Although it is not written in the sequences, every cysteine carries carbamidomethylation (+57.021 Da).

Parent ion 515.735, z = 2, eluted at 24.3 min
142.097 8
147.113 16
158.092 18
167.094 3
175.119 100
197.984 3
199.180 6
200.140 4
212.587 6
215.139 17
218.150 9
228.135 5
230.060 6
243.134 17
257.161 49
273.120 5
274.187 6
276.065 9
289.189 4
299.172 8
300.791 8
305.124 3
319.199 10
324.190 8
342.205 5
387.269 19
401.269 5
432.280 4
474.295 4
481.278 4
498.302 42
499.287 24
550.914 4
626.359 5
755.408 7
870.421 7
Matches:
  CDEGHITAK [90%]
Formula: C41H67N13O16S
Calculated mass: 1029.4549 Da
Bond coverage: 7 of 8
From protein: Isovaleryl-CoA dehydrogenase, mitochondrial (Ivd, P12007)
Residues: 348-356
Taxon: Rattus norvegicus
Neutral mass: 1029.455 Da
Cleavage: one end was not made by the enzyme
Order not fixed by the main ion series: G4-H5
Peak labels:
- y1, 147.113
- y2, 218.150
- y3, 319.199
- y4, 432.280
- y6, 626.359
- y7, 755.408
- y8, 870.421
- b2, 276.065
- y2-H2O, 200.140

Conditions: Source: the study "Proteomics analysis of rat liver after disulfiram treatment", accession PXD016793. organism=Rattus norvegicus. The sample: strain: Sprague-Dawley; material: liver; treatment: disulfiram; dose: 100 mg/kg body weight; medium: standard diet; time: 12 weeks. Proteins were proteolysed with trypsin. Fragmentation was carried out by HCD, with Q Exactive as the instrument.